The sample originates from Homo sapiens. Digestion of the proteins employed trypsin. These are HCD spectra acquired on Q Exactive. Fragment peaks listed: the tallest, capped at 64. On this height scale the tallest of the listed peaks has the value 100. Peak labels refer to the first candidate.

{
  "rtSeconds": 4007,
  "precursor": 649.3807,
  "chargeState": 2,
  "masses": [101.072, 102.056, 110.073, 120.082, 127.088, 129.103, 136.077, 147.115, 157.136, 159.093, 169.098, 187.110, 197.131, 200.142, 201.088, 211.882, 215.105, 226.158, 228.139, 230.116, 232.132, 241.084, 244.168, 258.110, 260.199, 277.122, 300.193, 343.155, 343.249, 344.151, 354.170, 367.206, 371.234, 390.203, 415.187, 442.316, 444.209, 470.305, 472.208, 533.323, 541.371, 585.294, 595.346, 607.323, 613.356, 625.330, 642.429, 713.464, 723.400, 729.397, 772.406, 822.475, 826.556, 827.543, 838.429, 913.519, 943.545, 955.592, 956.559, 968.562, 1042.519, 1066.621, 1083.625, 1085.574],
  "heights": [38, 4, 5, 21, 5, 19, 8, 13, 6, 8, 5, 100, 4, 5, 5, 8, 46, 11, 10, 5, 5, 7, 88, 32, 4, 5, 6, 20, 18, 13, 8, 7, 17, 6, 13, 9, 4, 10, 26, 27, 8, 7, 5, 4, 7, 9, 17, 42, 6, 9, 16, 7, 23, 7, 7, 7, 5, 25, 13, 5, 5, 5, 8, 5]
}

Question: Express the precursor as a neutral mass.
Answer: 1296.747 Da [(m/z − 1.00728) × 2].

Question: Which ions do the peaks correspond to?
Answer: 101.072 -> Q immonium; 102.056 -> E immonium; 129.103 -> y1-H2O+; 147.115 -> y1+; 187.110 -> a2+; 197.131 -> VP internal; 200.142 -> VQ-CO internal; 215.105 -> b2+; 226.158 -> y2-H2O+; 228.139 -> VQ internal; 230.116 -> QE-CO internal; 244.168 -> y2+; 258.110 -> QE internal; 300.193 -> TVV internal; 371.234 -> ATVV internal; 472.208 -> b4+; 533.323 -> y10-H2O++; 541.371 -> y5+; 585.294 -> b5+; 642.429 -> y6+; 713.464 -> y7+; 826.556 -> y8+; 838.429 -> b8-H2O+; 955.592 -> y9+; 1066.621 -> y10-NH3+

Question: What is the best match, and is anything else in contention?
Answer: {"DVQEIATVVVPK": "high"}